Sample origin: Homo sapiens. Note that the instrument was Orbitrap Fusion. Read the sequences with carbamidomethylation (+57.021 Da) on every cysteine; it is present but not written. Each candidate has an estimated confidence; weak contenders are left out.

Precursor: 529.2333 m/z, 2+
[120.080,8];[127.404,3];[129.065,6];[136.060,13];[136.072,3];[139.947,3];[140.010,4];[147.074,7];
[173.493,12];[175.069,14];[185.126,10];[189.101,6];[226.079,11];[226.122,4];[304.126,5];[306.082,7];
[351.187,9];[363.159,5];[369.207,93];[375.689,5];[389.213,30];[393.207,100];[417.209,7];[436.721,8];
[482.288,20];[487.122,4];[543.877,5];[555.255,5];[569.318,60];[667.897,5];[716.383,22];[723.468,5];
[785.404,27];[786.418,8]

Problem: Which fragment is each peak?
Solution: y1 +R(+10.01) at 185.126, y3 +PS at 369.207, y4 +L at 482.288, y5 +S at 569.318, y6 +F at 716.383, b2 +SS at 175.069, y7-H3PO4 at 785.404, y7-H3PO4++ at 393.207, y8-H3PO4++ at 436.721, a2 at 147.074, Imm-F at 120.080, y7-H3PO4 M+1 at 786.418

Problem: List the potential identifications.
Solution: SSS(+79.97)FSLPSR(+10.01) (98%)